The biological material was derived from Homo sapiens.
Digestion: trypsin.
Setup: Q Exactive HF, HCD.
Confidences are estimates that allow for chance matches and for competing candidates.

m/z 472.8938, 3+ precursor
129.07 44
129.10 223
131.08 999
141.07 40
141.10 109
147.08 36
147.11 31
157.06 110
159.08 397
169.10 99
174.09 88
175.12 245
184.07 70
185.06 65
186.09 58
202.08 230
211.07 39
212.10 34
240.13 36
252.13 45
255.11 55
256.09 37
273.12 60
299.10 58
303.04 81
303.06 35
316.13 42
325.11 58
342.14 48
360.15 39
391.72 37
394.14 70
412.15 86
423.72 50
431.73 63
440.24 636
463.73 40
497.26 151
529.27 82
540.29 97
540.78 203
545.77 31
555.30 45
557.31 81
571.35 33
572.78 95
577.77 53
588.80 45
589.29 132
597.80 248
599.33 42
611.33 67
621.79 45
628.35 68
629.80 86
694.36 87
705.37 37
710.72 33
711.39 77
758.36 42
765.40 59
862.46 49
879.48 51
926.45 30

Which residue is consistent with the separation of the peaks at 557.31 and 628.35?
Spacing 71.04 -> alanine (A), residue mass 71.04.

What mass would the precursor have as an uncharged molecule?
Multiplying (m/z − 1.00728) by 3 gives a neutral mass of 1415.660 Da.

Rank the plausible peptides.
SANSNPAM[Oxidation]APRER 0.99

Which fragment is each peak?
131.08 -> a2; 141.07 -> b2-H2O; 141.10 -> internal-PA-CO; 159.08 -> b2; 169.10 -> internal-PA; 174.09 -> internal-NS-CO; 175.12 -> y1; 184.07 -> internal-NS-H2O; 186.09 -> internal-AN; 202.08 -> internal-NS; 212.10 -> internal-NP; 255.11 -> b3-H2O; 256.09 -> b3-NH3; 273.12 -> b3; 316.13 -> internal-PAM[Oxidation]; 342.14 -> b4-H2O; 360.15 -> b4; 391.72 -> y7-CH4SO^2+; 423.72 -> y7^2+; 463.73 -> y8-NH3^2+; 497.26 -> y9-CH4SO^2+; 529.27 -> y9^2+; 540.29 -> y4-NH3; 540.78 -> y10-CH4SO^2+; 557.31 -> y4; 572.78 -> y10^2+; 597.80 -> y11-CH4SO^2+; 611.33 -> y5-NH3; 628.35 -> y5; 629.80 -> y11^2+; 711.39 -> y6-CH4SO; 758.36 -> y6-NH3; 879.48 -> y8-CH4SO; 926.45 -> y8-NH3

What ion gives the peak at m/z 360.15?
The peak at m/z 360.15 belongs to b4, i.e. the first 4 residues (SANS), charge 1+.

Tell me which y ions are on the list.
y1, y4, y5, y7, y9, y10 and y11.

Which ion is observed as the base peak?
m/z 131.08 corresponds to a2, i.e. the first 2 residues (SA), charge 1+, minus CO.